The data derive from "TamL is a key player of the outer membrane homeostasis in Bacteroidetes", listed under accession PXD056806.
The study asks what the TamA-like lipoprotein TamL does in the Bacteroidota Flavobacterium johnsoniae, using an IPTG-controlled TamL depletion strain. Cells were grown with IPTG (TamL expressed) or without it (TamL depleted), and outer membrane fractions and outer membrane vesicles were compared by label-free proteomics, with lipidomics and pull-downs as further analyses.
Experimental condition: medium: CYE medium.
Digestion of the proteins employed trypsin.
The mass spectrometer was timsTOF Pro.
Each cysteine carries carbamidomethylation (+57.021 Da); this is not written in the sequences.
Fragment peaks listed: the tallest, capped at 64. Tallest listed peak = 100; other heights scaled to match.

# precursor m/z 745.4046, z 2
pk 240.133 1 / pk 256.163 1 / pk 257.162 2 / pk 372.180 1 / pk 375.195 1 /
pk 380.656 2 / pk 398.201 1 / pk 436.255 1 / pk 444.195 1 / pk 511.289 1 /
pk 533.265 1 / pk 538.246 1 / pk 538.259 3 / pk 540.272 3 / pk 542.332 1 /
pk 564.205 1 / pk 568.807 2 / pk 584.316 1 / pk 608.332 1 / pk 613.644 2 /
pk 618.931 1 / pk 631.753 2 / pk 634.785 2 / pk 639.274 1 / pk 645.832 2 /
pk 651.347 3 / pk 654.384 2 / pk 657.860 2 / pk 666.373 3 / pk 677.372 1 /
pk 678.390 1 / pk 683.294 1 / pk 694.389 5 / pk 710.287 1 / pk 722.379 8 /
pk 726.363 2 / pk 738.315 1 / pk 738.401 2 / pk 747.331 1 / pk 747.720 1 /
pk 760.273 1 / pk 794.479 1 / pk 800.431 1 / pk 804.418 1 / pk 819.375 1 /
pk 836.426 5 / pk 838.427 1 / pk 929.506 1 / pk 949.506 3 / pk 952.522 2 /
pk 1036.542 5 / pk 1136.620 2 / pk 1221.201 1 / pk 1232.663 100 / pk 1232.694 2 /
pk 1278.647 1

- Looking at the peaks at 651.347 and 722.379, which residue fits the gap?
  That is a gap of 71.032, so it matches alanine (A) (residue mass 71.037).

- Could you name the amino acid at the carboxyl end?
  Arginine, R.

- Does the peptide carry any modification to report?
  No modifications to list.

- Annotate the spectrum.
  240.133 (b3-H2O) | 375.195 (y3) | 436.255 (b5-H2O) | 511.289 (int PVSLN) | 538.259 (y4) | 608.332 (y11-NH3 2+) | 651.347 (y5) | 654.384 (b7) | 657.860 (y12-NH3 2+) | 666.373 (y12 2+) | 722.379 (y6) | 836.426 (y7) | 949.506 (y8) | 1036.542 (y9) | 1232.663 (y11)

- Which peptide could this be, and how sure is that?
  ASVPVSLNAIYAER
Posterior probability: 0.99
Runners-up: none in contention